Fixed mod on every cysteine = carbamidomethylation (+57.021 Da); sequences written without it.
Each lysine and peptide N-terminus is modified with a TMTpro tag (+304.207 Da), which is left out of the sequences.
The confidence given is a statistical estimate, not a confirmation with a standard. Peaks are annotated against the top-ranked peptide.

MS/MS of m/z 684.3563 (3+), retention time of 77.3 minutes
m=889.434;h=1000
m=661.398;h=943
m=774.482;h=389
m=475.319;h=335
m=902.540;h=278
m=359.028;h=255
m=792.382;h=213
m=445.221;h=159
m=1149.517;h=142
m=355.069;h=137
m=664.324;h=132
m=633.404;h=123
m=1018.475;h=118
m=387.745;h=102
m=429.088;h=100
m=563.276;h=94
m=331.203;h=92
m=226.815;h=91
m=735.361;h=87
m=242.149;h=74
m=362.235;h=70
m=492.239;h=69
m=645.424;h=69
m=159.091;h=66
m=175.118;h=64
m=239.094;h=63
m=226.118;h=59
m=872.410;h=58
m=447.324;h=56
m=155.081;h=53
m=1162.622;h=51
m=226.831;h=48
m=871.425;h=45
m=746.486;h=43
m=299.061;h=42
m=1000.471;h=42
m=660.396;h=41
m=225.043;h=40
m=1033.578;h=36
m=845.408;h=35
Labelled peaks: y1 175.118, y4 492.239, y5 563.276, y6 664.324, y7 735.361, y8 792.382, y9 889.434, y9 2+ 445.221, y10 1018.475, y11 1149.517, y15 2+ 845.408, b1 362.235, b2 475.319, b3 661.398, b4 774.482, b5 902.540, b6 1033.578, b7 1162.622, y9-H2O 871.425, y9-NH3 872.410, y10-H2O 1000.471, a2 447.324, a3 633.404, a4 746.486, internal-PG 155.081, internal-PGA 226.118, internal-LQ 242.149, immonium W 159.091
Peptide call: GLWLQMEPGATASTER - 99%
Mods: only the fixed ones
Formula: C83[13C]7H144N22[15N]2O28S
Mass error: -0.4 ppm
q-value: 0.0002
From protein: Uncharacterized protein (Bd2525, Q6MK85)
Residues: 112-127

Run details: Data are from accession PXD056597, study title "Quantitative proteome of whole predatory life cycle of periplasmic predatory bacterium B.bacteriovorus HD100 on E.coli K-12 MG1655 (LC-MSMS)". The sample originates from Bdellovibrio bacteriovorus HD100. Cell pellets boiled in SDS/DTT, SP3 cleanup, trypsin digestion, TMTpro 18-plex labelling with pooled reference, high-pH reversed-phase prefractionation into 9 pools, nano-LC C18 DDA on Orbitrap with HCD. The proteins underwent trypsin digestion. The experiment used Orbitrap Fusion Lumos as its mass spectrometer.